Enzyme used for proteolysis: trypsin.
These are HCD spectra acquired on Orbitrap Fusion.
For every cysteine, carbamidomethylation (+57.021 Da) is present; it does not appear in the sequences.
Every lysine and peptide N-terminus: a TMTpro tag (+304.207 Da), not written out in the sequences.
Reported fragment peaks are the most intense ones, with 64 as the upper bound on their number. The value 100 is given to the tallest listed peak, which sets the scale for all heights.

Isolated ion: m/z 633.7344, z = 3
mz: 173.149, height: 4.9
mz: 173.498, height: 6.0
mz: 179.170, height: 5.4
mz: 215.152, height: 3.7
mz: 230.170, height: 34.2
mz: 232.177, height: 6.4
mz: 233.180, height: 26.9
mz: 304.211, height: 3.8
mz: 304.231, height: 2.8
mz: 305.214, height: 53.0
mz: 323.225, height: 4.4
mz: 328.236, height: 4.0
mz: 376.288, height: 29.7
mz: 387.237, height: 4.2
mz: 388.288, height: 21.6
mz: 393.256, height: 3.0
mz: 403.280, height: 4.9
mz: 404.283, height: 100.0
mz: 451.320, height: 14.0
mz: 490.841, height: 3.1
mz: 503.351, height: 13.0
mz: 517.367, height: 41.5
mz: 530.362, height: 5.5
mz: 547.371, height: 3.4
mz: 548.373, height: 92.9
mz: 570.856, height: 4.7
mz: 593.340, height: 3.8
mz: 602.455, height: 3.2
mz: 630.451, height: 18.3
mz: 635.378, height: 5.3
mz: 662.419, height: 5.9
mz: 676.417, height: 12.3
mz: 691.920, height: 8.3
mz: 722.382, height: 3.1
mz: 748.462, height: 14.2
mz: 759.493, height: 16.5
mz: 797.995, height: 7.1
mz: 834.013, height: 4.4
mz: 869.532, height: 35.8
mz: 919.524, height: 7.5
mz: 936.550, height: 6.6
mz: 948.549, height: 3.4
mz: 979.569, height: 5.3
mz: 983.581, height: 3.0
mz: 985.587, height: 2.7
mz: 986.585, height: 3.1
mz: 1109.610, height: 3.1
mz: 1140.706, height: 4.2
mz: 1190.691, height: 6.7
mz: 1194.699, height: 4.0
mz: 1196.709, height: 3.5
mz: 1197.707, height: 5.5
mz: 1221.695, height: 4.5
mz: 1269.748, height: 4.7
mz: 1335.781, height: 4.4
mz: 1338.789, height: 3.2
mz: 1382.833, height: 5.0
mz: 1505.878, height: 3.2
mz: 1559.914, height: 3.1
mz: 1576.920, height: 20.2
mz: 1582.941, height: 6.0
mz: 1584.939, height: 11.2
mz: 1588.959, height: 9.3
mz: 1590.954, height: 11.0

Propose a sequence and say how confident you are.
{"VIIECKPK": 0.99}

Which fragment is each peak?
{"404.283": "b1", "548.373": "y2", "305.214": "whole tag", "517.367": "b2", "376.288": "a1", "630.451": "b3", "759.493": "b4", "748.462": "y7 2+", "451.320": "y1", "676.417": "b6 2+", "691.920": "y6 2+", "919.524": "b5", "530.362": "y2-H2O", "635.378": "y5 2+", "1382.833": "y6", "1269.748": "y5", "570.856": "y4 2+", "1140.706": "y4", "593.340": "internal-CK", "602.455": "a3", "490.841": "y3 2+", "722.382": "internal-ECK"}